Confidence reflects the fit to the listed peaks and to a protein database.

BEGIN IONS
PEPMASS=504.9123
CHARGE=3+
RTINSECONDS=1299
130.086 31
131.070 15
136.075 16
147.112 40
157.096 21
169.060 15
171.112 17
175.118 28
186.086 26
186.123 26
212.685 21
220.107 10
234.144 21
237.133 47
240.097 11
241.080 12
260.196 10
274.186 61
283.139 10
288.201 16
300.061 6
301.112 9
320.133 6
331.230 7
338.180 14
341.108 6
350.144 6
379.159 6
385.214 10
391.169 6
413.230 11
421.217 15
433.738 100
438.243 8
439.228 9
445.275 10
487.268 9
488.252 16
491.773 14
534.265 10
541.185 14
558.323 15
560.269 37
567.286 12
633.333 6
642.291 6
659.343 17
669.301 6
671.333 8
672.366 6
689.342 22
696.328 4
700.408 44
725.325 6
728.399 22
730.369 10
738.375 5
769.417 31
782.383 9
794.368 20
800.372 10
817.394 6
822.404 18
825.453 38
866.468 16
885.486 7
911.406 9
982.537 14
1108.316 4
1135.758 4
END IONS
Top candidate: VHTTQEQEDNAIK
Match probability: 0.99
Other possibilities: none found
Modified residues: none
Molecular formula: C62H101N19O25
Precursor mass error: -4.3 ppm
Bond coverage: 10 of 12
Protein: Proliferation marker protein Ki-67 (Mki67, E9PVX6)
Position in protein: 1627-1639
Taxon: Mus musculus
Measured neutral mass: 1511.715 Da
Order not shown by the fragments: V1-H2, E8-D9
Peak labels: 237.13 b2, 147.11 y1, 130.09 y1-NH3, 689.34 y6, 421.22 b4-H2O, 338.18 b3, 567.29 b5, 445.28 y4, 800.37 y7-NH3, 260.20 y2, 439.23 b4, 301.11 int. DNA, 671.33 y6-H2O, 331.23 y3, 817.39 y7, 696.33 b6

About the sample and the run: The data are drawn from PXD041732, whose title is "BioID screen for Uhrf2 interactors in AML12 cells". Organism: Mus musculus. Sample details: strain: AML12; material: hepatocyte cell line cells; genotype: doxycycline-inducible Uhrf2-BioID; treatment: doxycycline + MG-132; dose: doxycycline 10 ug/ml, MG-132 5 uM; medium: DMEM, 10% FBS, 1% penicillin/streptomycin, 50 uM biotin; extract: streptavidin pull-down of biotinylated proteins. Cleaved with trypsin. Data were collected on Q Exactive HF.